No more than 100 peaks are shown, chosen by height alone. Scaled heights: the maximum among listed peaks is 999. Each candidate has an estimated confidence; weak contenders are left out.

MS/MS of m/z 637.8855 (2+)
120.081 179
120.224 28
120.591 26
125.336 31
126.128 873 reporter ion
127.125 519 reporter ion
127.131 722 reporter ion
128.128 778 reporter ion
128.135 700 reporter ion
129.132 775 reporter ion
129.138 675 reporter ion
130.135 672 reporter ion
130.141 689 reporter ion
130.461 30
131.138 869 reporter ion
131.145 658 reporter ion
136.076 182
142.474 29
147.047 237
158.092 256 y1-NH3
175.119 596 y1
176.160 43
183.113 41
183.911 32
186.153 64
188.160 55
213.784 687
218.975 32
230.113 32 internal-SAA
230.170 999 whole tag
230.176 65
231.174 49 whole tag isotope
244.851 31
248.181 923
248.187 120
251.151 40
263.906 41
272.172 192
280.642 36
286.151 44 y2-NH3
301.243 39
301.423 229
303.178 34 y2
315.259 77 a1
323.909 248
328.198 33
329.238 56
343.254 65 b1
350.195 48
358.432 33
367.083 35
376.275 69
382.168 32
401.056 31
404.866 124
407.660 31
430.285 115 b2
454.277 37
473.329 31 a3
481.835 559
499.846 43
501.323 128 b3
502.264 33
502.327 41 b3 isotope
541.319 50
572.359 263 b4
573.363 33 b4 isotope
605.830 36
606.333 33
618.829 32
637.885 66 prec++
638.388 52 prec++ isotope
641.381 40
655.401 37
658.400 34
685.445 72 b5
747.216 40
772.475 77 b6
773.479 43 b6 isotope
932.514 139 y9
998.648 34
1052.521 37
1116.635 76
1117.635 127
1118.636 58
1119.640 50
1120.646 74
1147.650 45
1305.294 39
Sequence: [+229.1629]-LSAALSSLQR
Confidence in the match: 99%
Elemental formula: C52[13C]4H100N15[15N]O17 | Theoretical neutral mass: 1273.7557 Da | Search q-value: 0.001 | Source protein: Calmodulin-regulated spectrin-associated protein 3 (Camsap3, Q80VC9) | Position in protein: 704-713 | Taxon: Mus musculus | Neutral mass: 1273.756 Da | Order not fixed by the main ion series: S7-L8

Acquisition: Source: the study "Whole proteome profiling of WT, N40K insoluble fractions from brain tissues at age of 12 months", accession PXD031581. Sample species: Mus musculus. Recorded for this sample: run type: fraction series; material: hippocampus; time: 12 months of age; extract: RIPA-insoluble fraction (8 M urea, 2% SDS); tmt mix: wild type and N40K transgenic; fraction: 30. The protease here was trypsin. Instrument used: Q Exactive HF. Fragmentation used: HCD.